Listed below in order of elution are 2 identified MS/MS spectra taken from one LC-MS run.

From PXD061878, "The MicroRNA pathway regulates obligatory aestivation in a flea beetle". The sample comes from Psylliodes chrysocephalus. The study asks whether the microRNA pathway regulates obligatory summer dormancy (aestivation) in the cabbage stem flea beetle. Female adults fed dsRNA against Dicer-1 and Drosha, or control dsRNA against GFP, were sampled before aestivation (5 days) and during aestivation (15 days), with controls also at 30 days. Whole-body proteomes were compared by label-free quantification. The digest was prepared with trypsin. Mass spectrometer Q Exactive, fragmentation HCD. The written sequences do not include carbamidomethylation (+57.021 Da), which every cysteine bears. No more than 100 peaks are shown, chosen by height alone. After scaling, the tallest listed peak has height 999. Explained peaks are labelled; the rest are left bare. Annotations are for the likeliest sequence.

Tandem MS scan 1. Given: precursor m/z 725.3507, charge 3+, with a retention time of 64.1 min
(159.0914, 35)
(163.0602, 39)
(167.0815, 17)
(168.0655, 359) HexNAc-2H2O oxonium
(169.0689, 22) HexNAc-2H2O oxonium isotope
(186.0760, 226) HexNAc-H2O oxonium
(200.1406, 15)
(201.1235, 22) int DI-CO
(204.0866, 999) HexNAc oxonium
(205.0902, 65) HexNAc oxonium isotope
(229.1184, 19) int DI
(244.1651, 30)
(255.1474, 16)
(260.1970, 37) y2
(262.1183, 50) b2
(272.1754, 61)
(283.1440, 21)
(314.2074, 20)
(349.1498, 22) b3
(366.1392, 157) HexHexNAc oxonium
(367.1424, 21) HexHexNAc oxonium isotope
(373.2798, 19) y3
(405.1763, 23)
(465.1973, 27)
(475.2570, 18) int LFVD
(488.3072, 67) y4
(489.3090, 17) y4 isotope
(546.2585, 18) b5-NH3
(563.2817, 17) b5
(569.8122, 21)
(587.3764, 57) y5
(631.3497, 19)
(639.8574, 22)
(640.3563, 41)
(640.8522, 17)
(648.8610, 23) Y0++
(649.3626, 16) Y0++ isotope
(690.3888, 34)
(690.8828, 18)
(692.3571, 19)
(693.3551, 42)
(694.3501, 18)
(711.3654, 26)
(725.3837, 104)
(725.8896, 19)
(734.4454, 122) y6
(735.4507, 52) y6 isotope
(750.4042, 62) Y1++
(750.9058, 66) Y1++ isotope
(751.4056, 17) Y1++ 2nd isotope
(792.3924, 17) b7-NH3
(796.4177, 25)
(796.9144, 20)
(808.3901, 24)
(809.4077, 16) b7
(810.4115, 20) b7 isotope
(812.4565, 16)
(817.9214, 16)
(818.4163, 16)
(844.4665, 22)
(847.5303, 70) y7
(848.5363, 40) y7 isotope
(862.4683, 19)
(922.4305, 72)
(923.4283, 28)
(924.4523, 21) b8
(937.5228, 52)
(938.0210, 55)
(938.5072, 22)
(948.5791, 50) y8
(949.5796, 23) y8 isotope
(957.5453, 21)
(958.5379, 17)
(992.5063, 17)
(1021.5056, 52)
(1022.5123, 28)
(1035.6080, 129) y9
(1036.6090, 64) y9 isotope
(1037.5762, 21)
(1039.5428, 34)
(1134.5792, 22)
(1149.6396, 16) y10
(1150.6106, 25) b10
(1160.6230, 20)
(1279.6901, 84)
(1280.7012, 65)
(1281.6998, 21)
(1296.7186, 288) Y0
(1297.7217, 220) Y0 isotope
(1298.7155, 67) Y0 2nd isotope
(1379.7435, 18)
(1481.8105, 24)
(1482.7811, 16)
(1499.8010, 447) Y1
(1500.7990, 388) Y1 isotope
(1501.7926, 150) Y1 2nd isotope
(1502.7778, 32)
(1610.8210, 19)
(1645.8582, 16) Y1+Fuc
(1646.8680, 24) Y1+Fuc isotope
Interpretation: FN(+876.32)STLFVDIIK with an M+1 precursor
Estimated probability: 0.90
Modifications: an N-glycan of composition HexNAc2Hex2Fuc1 on N2
Theoretical neutral mass: 2172.0348 Da
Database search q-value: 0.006
Source protein: Uncharacterized protein (PSYICH_LOCUS2365, A0A9P0CK82)

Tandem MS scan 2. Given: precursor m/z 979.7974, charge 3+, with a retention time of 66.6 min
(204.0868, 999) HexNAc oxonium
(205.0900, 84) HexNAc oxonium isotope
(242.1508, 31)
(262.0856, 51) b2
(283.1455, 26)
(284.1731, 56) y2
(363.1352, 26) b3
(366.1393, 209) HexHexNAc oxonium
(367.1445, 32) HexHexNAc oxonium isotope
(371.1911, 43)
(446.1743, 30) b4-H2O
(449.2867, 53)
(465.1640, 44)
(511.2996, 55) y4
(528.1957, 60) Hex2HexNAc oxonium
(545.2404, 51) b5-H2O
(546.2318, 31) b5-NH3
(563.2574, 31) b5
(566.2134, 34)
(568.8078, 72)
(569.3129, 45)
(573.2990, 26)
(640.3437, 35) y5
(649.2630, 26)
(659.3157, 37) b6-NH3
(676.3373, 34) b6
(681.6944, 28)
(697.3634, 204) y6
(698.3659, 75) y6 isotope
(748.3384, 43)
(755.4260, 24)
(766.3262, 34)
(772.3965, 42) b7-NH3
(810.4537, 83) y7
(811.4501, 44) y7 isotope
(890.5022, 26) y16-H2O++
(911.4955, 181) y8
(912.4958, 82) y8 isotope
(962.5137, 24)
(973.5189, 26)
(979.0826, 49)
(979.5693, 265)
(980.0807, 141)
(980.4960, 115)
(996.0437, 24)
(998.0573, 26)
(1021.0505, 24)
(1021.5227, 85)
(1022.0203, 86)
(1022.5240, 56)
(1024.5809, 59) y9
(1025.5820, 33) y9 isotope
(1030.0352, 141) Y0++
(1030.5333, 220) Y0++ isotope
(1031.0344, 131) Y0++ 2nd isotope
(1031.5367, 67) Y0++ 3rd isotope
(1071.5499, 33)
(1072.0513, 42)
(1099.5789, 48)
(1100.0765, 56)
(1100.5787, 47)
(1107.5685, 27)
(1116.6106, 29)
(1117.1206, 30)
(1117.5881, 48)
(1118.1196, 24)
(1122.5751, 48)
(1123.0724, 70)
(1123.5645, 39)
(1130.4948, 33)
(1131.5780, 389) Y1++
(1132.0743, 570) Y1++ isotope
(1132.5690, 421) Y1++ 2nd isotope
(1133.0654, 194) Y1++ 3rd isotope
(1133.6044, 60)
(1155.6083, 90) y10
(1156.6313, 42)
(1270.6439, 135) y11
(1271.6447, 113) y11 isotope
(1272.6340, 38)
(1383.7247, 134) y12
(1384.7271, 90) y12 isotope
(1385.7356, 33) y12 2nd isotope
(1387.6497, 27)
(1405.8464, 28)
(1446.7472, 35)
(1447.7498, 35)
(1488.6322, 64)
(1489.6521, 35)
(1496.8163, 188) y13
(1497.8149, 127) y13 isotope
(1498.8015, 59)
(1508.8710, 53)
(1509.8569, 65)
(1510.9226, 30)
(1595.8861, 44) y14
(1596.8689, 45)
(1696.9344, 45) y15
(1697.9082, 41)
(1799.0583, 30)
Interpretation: M(+15.99)NTTVLLDMITLGENIHK, glycosylated (about 876 Da of glycan, composition uncertain), taking the precursor as the M+2 isotope peak
Estimated probability: 0.90